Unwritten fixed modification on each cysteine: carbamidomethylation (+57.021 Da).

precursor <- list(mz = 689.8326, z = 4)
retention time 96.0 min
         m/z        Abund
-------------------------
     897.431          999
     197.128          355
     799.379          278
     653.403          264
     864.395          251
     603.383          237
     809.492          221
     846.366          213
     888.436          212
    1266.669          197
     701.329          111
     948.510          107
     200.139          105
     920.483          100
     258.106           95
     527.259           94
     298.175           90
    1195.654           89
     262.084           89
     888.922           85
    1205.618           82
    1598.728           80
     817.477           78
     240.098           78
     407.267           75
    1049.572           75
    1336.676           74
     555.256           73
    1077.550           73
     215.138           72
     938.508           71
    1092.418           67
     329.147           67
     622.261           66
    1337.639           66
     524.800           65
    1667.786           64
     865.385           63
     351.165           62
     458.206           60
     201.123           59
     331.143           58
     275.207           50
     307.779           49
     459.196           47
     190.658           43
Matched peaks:
275.207 → y2 +KK
603.383 → y6
817.477 → y8 +DV
948.510 → y9 +M
1077.550 → y10 +E
1205.618 → y11 +Q
1336.676 → y12 +M
799.379 → y14++ +TC
897.431 → y16++ +PV
701.329 → b6
864.395 → b7 +Y
888.436 → y16-H2O++
888.922 → y16-NH3++
555.256 → b5-H2O
846.366 → b7-H2O
215.138 → a2
197.128 → int(VP)
201.123 → int(LS)
240.098 → int(QE-H2O)
258.106 → int(QE)
262.084 → int(TC)
298.175 → int(PVT)
458.206 → int(PVTC)
459.196 → int(SGWQ)
Best candidate: ELSGWQYVPVTCMQEMDVTGGLKK
Reliability: 90%
Competing matches: none in contention
Modified residues: only the fixed ones
Molecular formula: C120H190N30O38S3
Monoisotopic mass: 2755.3019 Da
Precursor mass error: -0.2 ppm
Share of listed intensity explained: 65%
Protein match: Chorismate mutase AroH (aroH, P19080)
Protein positions: 64-87
Observed mass: 2755.301 Da
Probably co-isolated: IAEQEGVFVFLK, 2+, precursor 690.38. Ions: y3 407.267, y5 653.403, y7 809.492, y11 1266.669

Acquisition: The study's record names Escherichia coli and Bacillus subtilis subsp. subtilis 6051-HGW. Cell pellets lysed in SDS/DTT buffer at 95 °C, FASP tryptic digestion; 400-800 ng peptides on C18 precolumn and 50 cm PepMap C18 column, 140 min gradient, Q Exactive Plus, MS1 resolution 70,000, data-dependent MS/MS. Experimental condition: strain: ATCC 6051; material: cells; medium: Bacillus minimal medium with glucose; treatment: glucose-2-13C labeling; dose: 0% 13C2 glucose (natural abundance). The proteins had been digested by trypsin. Acquisition details: instrument Q Exactive Plus, fragmentation HCD.